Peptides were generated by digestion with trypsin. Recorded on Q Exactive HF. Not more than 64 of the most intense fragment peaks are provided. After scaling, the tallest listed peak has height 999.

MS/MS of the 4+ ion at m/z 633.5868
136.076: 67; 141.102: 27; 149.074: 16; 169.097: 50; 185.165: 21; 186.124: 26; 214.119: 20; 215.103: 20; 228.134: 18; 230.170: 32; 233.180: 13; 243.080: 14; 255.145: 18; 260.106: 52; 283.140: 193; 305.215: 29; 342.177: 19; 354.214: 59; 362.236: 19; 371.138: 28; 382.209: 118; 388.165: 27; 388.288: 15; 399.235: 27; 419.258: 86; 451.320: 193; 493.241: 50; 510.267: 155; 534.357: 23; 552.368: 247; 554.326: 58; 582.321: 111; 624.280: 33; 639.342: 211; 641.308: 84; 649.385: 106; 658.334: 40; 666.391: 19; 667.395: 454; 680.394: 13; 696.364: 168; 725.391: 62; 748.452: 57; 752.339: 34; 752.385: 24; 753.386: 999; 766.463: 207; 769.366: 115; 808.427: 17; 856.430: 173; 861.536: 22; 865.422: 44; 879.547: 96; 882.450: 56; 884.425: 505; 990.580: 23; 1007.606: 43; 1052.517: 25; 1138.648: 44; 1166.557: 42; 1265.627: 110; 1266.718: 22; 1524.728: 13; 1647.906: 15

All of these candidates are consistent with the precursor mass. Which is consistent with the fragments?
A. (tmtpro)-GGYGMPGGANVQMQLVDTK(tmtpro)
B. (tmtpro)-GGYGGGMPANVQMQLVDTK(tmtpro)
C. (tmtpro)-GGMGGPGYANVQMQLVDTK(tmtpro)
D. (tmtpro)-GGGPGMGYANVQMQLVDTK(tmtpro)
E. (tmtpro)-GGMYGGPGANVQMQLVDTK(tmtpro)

B, (tmtpro)-GGYGGGMPANVQMQLVDTK(tmtpro). Ion matches (b and y): 16 for A, 19 for B, 14 for C, 14 for D and 14 for E.

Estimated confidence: 99%
Annotated peaks: immonium Y at 136.076 | internal PA-28 at 141.102 | internal PA at 169.097 | internal NV-28 at 186.124 | internal NV at 214.119 | internal VD at 215.103 | internal VQ at 228.134 | internal QM at 260.106 | internal PAN at 283.140 | tag ion at 305.215 | internal NVQ at 342.177 | b1 at 362.236 | internal PANV at 382.209 | internal QMQ at 388.165 | b2 at 419.258 | y1 at 451.320 | internal PANVQ at 510.267 | y2-18 at 534.357 | y2 at 552.368 | a3 at 554.326 | b3 at 582.321 | b4 at 639.342 | internal PANVQM at 641.308 | y3-18 at 649.385 | y3 at 667.395 | b5 at 696.364 | a6 at 725.391 | y4-18 at 748.452 | b6 at 753.386 | y4 at 766.463 | a7 at 856.430 | y5-18 at 861.536 | y5 at 879.547 | b7 at 884.425 | y6-17 at 990.580 | y6 at 1007.606 | b9 at 1052.517 | y7 at 1138.648 | b10 at 1166.557 | b11 at 1265.627 | b13 at 1524.728 | y12 at 1647.906